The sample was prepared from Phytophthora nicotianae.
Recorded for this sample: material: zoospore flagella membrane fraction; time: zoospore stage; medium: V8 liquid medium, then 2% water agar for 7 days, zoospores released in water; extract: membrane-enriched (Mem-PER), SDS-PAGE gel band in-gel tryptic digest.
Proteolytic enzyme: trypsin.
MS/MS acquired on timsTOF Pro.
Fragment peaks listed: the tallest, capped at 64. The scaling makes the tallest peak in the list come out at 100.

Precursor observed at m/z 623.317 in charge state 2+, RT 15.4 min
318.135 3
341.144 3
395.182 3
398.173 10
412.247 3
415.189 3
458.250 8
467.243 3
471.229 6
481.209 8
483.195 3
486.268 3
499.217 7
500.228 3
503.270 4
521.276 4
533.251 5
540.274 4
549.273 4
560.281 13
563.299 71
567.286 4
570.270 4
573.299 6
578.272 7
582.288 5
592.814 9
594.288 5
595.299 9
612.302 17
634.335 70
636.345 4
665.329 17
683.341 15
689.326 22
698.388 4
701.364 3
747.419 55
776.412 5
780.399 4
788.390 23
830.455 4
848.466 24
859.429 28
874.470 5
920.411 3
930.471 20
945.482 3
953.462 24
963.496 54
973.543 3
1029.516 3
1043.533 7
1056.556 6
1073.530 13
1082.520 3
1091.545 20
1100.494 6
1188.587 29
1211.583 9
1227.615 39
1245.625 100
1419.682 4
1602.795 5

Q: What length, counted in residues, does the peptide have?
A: It contains 11 residues.

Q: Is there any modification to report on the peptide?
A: No modification to report.

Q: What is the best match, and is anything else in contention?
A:
1. GPQDTLAPYQR | very high

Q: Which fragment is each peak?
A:
mz,ion
563.299,y4
634.335,y5
747.419,y6
848.466,y7
963.496,y8
1091.545,y9
398.173,b4
499.217,b5
612.302,b6
683.341,b7
780.399,b8
830.455,y7-H2O
945.482,y8-H2O
481.209,b5-H2O
594.288,b6-H2O
665.329,b7-H2O
1245.625,parent

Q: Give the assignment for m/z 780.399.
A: For m/z 780.399, the assignment is b8: the first 8 residues (GPQDTLAP), charge 1+.

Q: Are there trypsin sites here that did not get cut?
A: The peptide contains none.